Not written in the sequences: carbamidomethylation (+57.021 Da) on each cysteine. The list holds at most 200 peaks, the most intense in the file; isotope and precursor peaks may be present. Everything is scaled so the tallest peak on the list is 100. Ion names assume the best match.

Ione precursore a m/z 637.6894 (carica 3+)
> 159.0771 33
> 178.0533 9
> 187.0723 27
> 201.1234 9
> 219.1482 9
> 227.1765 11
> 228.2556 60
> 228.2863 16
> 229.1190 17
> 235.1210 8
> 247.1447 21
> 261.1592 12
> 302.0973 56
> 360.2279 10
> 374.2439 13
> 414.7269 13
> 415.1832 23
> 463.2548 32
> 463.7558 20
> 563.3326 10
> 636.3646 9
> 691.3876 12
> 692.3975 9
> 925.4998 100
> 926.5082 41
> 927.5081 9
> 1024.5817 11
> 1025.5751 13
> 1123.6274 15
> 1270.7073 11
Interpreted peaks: 563.3326 = y4; 691.3876 = y5; 414.7269 = y6(2+); 925.4998 = y7; 463.2548 = y7(2+); 1024.5817 = y8; 1123.6274 = y9; 1270.7073 = y10; 187.0723 = b2; 302.0973 = b3; 415.1832 = b4; 159.0771 = a2; 201.1234 = internal-DI-CO; 219.1482 = internal-FV-CO; 227.1765 = internal-IL; 229.1190 = internal-DI; 235.1210 = internal-PH; 247.1447 = internal-FV; 261.1592 = internal-IF; 360.2279 = internal-IFV; 374.2439 = internal-LIF; 463.7558 = y7(2+) 13C; 926.5082 = y7 13C; 927.5081 = y7 13C2
Sequence: DADILIFVVPHQFIQR
Match probability: 0.99
PTMs: none
Molecular formula: C90H139N23O23
Calculated mass: 1910.0414 Da
Precursor error: +2.6 ppm
Bond coverage: 10 of 15
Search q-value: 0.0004
Residues whose order the peaks leave open: D1-A2, F13-R16

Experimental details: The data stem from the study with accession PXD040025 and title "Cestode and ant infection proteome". The sample analysed here came from Temnothorax nylanderi. Peptides were produced with trypsin as the protease. The measurements used Q Exactive HF as the mass spectrometer and HCD for fragmentation.